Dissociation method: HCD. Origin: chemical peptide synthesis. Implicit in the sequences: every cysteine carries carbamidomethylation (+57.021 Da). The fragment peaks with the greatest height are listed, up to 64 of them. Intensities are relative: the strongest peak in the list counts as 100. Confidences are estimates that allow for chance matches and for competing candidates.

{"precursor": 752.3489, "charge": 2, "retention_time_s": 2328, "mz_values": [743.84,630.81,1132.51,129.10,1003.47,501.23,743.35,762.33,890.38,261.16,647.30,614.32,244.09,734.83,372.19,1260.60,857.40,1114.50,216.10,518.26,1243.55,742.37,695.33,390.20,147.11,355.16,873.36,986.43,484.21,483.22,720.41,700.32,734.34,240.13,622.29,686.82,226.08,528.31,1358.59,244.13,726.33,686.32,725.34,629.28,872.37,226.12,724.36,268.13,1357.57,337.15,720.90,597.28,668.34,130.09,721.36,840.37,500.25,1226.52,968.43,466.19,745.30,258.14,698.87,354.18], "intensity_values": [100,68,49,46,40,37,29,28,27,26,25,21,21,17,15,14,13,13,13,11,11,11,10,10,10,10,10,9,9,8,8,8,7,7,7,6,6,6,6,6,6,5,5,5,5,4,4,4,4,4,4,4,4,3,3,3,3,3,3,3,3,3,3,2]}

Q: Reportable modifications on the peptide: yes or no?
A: No, nothing to report.

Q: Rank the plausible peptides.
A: NEKELQDEQENK
Estimated probability: 99%
Other contenders: none close

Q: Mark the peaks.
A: 743.84 precursor-NH3++; 630.81 y_10++; 1132.51 y_9; 129.10 y_1-H2O; 1003.47 y_8; 501.23 b_4; 743.35 precursor-H2O++; 762.33 y_6; 890.38 y_7; 261.16 y_2; 647.30 y_5; 614.32 b_5; 244.09 b_2; 372.19 b_3; 1260.60 y_10; 857.40 b_7; 1114.50 b_9; 216.10 a_2; 518.26 y_4; 1243.55 b_10; 742.37 b_6; 695.33 y_11++; 390.20 y_3; 147.11 y_1; 355.16 b_3-NH3; 873.36 y_7-NH3; 986.43 b_8; 484.21 b_4-NH3; 483.22 b_4-H2O; 240.13 internal-EK-H2O; 622.29 y_10-NH3++; 686.82 y_11-H2O++ isotope; 226.08 b_2-H2O; 244.13 y_2-NH3; 686.32 y_11-H2O++; 725.34 b_6-NH3; 629.28 y_5-H2O; 872.37 y_7-H2O; 724.36 b_6-H2O; 597.28 b_5-NH3; 130.09 y_1-NH3; 840.37 b_7-NH3; 500.25 y_4-H2O; 1226.52 b_10-NH3; 968.43 b_8-H2O; 745.30 y_6-NH3; 258.14 internal-EK; 354.18 b_3-H2O

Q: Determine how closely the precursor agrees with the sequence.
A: A theoretical m/z of 752.3497 puts the error at -1.1 ppm.

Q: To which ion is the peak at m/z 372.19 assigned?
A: m/z 372.19 is assigned as b_3, that is, the first 3 residues (NEK), charge 1+.

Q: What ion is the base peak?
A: m/z 743.84 is labelled precursor-NH3++, which refers to the whole peptide after loss of ammonia.